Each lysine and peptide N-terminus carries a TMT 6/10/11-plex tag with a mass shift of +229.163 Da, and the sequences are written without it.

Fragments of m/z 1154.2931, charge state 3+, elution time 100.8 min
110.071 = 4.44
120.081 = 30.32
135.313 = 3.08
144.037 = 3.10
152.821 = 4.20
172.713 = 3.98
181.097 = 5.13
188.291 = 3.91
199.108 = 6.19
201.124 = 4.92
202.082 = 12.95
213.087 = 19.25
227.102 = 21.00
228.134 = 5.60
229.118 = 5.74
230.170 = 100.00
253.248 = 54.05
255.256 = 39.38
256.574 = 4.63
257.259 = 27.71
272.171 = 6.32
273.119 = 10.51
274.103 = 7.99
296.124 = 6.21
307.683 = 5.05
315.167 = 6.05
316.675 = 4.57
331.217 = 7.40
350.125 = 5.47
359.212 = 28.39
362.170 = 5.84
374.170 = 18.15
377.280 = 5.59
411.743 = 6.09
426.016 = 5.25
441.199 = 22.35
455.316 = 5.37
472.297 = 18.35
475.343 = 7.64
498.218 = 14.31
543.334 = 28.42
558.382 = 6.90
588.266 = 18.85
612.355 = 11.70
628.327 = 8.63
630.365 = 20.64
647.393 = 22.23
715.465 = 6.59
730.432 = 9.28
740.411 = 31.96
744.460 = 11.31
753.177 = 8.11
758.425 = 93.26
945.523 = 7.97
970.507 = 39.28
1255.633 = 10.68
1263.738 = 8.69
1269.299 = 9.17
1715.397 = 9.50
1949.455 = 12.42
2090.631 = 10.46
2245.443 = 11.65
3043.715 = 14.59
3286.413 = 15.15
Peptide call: ELASQPDIDGFLVGGASLKPEFVDIINSA, 90%
Modifications: only the fixed ones
Chemical formula: C151[13C]8H252N34[15N]2O49
Theoretical neutral mass: 3459.8543 Da
Explained intensity: 55%
Protein's organism: Pisum sativum
Observed mass: 3459.857 Da
Peak labels:
ion	m/z
immonium F	120.081
whole tag	230.170
y3-H2O	273.119
y3-NH3	274.103
INS internal	315.167
a1	331.217
b1	359.212
FVD internal	362.170
PEF internal	374.170
PDID internal	441.199
b2	472.297
PDIDG internal	498.218
b3	543.334
SLK internal	558.382
PEFVD internal	588.266
b4-H2O	612.355
b4	630.365
a5	730.432
b5-H2O	740.411
b5	758.425
b7	970.507
b10	1255.633

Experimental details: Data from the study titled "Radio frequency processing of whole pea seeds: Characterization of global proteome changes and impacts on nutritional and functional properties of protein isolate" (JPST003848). The sample derives from Lathyrus oleraceus subsp. oleraceus. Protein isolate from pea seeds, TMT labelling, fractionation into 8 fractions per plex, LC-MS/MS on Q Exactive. Recorded for this sample: material: seed protein isolate. Cleavage enzyme: trypsin. Source instrument: Q Exactive.